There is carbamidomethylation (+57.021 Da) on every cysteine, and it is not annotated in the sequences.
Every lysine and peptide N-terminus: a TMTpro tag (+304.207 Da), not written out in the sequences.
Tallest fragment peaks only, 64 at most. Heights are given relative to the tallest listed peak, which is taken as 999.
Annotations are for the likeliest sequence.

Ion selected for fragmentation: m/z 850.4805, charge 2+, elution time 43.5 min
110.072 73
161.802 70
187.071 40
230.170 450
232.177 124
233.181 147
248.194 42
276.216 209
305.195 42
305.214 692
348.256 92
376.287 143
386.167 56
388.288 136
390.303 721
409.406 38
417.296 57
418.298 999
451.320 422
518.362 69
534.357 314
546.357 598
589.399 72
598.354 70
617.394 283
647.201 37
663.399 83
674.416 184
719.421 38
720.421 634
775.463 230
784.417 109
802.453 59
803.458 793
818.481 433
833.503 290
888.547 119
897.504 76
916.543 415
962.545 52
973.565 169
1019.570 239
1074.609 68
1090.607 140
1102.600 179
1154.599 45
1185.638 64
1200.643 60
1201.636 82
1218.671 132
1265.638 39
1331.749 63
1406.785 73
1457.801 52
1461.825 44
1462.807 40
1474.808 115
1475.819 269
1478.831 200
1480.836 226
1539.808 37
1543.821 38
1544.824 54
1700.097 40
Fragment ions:
187.071 internal GE
305.214 whole tag
386.167 internal QAGE
390.303 a1
418.298 b1
451.320 y1
518.362 a2
534.357 y2-CH4SO
546.357 b2
589.399 a3
598.354 y2
617.394 b3
663.399 y3-CH4SO
674.416 b4
720.421 y4-CH4SO
775.463 a5
784.417 y4
803.458 b5
818.481 p-CH4SO^2+
833.503 y5-CH4SO
888.547 a6
897.504 y5
916.543 b6
962.545 y6-CH4SO
973.565 b7
1019.570 y7-CH4SO
1074.609 a8
1090.607 y8-CH4SO
1102.600 b8
1154.599 y8
1185.638 b9-CH4SO
1218.671 y9-CH4SO
1265.638 y9-NH3
Top hit: IQAGEIGEM(+15.99)K (confidence 0.99)
Mods: oxidation on M9; Elemental formula: C61[13C]14H128N14[15N]4O23S; From protein: Y-box-binding protein 3 (YBX3, P16989); Location: 259-268; Stretches of unproven order: none

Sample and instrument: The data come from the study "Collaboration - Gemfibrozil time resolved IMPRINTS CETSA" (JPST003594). In terms of species, the sample is from Homo sapiens. Sample details: strain: PC3; fraction: 8. The sample was digested using trypsin. Data were collected with HCD fragmentation on Q Exactive.